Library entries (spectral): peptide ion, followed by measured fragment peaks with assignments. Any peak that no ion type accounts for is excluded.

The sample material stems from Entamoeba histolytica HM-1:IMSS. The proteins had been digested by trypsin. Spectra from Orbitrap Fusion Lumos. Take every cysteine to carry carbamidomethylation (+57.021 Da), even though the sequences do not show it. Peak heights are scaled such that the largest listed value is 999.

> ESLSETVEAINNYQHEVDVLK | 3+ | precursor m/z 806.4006
> (173.128 : 610) SL-CO internal
> (183.113 : 199) SL-H2O internal
> (189.087 : 368) a2+
> (199.071 : 999) b2-H2O+
> (201.124 : 538) SL internal
> (217.082 : 811) b2+
> (229.118 : 192) VE internal
> (260.197 : 446) y2+
> (300.119 : 359) SET-H2O internal
> (312.156 : 662) b3-H2O+
> (318.130 : 290) SET internal
> (330.166 : 312) b3+
> (359.266 : 306) y3+
> (399.187 : 536) b4-H2O+
> (401.203 : 251) TVEA internal
> (474.293 : 324) y4+
> (573.361 : 177) y5+
> (679.840 : 329) y11++
> (702.406 : 195) y6+
> (736.380 : 324) y12++
> (771.899 : 449) y13++
> (827.415 : 220) y14-H2O++
> (827.912 : 336) y14-NH3++
> (836.420 : 600) y14++
> (839.462 : 449) y7+
> (885.953 : 388) y15++
> (936.479 : 439) y16++
> (967.522 : 187) y8+
> (1044.517 : 389) y18++
> (1130.583 : 311) y9+
> (1244.630 : 277) y10+
> (1358.670 : 919) y11+
> (1471.760 : 270) y12+
> (1542.790 : 281) y13+
> (1671.834 : 200) y14+
Estimated confidence: near certain

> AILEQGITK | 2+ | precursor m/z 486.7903
> (129.102 : 71) y1-H2O+
> (130.086 : 26) y1-NH3+
> (147.113 : 68) y1+
> (157.133 : 999) a2+
> (185.128 : 293) b2+
> (187.144 : 65) IT-CO internal
> (215.139 : 72) IT internal
> (243.133 : 52) LE internal
> (248.161 : 86) y2+
> (315.130 : 23) EQG internal
> (361.245 : 28) y3+
> (394.729 : 31) y7++
> (418.266 : 80) y4+
> (428.214 : 72) LEQG internal
> (528.315 : 28) y5-H2O+
> (529.298 : 50) y5-NH3+
> (546.324 : 125) y5+
> (657.357 : 62) y6-H2O+
> (675.366 : 240) y6+
> (788.450 : 506) y7+
Estimated confidence: near certain

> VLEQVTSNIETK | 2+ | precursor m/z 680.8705
> (147.113 : 436) y1+
> (185.165 : 999) a2+
> (213.160 : 584) b2+
> (240.098 : 260) EQ-H2O internal
> (243.134 : 132) LE internal
> (248.161 : 235) y2+
> (258.108 : 235) EQ internal
> (342.203 : 139) b3+
> (359.193 : 106) y3-H2O+
> (371.192 : 140) LEQ internal
> (377.204 : 171) y3+
> (470.260 : 169) b4+
> (490.288 : 102) y4+
> (604.331 : 124) y5+
> (691.361 : 337) y6+
> (792.409 : 964) y7+
> (891.476 : 503) y8+
> (1002.512 : 174) y9-NH3+
> (1019.536 : 272) y9+
> (1148.578 : 433) y10+
Estimated confidence: near certain

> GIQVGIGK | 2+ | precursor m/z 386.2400
> (84.044 : 99) Imm-Q-NH3
> (84.081 : 172) Imm-K-NH3
> (86.096 : 611) Imm-L/I
> (101.071 : 201) Imm-Q
> (129.102 : 271) y1-H2O+
> (130.086 : 87) y1-NH3+
> (143.118 : 999) a2+
> (147.113 : 182) y1+
> (171.113 : 177) b2+
> (186.124 : 54) y2-H2O+
> (204.134 : 283) y2+
> (285.155 : 56) QVG internal
> (299.171 : 61) b3+
> (374.240 : 228) y4+
> (473.309 : 158) y5+
> (584.339 : 248) y6-NH3+
> (601.366 : 153) y6+
Estimated confidence: near certain

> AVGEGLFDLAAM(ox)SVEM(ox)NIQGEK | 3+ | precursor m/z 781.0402
> (171.113 : 650) b2+
> (228.135 : 345) b3+
> (244.093 : 341) GEG internal
> (333.177 : 772) y3+
> (443.227 : 298) y4-H2O+
> (444.211 : 343) y4-NH3+
> (461.235 : 520) y4+
> (688.362 : 459) y6+
> (835.398 : 630) y7+
> (900.439 : 650) y8-CH4SO+
> (946.435 : 488) y8-H2O+
> (964.438 : 999) y8+
> (1044.537 : 412) b11+
> (1063.510 : 301) y9+
> (1150.546 : 701) y10+
> (1368.614 : 354) y12+
Estimated confidence: near certain